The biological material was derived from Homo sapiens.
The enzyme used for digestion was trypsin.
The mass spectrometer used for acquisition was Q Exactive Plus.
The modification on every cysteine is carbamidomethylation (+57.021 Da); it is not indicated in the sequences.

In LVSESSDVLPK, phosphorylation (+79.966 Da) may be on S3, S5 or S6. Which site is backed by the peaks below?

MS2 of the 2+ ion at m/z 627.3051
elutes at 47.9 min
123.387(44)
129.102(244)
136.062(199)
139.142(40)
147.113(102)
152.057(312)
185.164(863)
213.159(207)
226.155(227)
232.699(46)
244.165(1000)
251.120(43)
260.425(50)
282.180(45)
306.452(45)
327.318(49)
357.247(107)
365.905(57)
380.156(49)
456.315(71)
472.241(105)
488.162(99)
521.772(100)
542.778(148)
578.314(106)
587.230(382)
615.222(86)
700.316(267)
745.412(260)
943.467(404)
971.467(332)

Compatible with b3+ at 380.156 and y7+ at 745.412: S3. Not compatible: S5. Evidence: b3+ at 380.156 and y7+ at 745.412. Fits S3. Does not fit S6. Answer: S3 (LVS[+79.9663]ESSDVLPK).

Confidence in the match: 0.98
Peak identities:
mz,ion
129.102,y1-H2O+
147.113,y1+
185.164,a2+
213.159,b2+
226.155,y2-H2O+
244.165,y2+
282.180,b3-H3PO4+
357.247,y3+
380.156,b3+
456.315,y4+
472.241,y9-H3PO4++
521.772,y10-H3PO4++
578.314,precursor-H3PO4++
700.316,b7-H3PO4+
745.412,y7+
943.467,y9-H3PO4+